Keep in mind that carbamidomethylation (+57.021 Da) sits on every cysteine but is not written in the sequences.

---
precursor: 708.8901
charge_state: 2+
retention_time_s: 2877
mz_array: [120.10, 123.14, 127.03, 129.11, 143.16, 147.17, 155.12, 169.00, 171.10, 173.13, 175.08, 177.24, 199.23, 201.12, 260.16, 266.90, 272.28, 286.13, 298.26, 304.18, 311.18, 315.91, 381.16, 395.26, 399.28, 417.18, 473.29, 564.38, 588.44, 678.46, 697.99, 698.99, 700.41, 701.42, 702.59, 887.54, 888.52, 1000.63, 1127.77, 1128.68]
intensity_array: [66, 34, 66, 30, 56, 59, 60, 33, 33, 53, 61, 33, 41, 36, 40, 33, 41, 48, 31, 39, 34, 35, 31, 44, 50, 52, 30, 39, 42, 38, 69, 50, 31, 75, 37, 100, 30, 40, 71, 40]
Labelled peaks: 147.17 y1, 260.16 y2, 473.29 y4, 588.44 y5, 701.42 y6, 887.54 y7, 1000.63 y8, 201.12 b2, 417.18 b4, 129.11 y1-H2O, 173.13 a2, 702.59 y6 isotope, 888.52 y7 isotope
Proposed peptide: LSDTLWIDNVLK (confidence 99%)
Modified residues: none
Formula: C65H105N15O20
Error: -0.3 ppm
Cleavages seen: 8 of 11
Protein: UPF0162 protein BU173 (BU173, P57270)

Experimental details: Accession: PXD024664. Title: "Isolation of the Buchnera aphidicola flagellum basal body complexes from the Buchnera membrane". The sample was prepared from Buchnera aphidicola str. APS (Acyrthosiphon pisum). Experimental condition: strain: APS (symbiont of Acyrthosiphon pisum); material: Buchnera cells isolated from pea aphids; host: Acyrthosiphon pisum line LSR1, 4th instar. Protease: trypsin. The spectra were recorded on Orbitrap Fusion. Expect fragment mass errors of up to 0.5 m/z.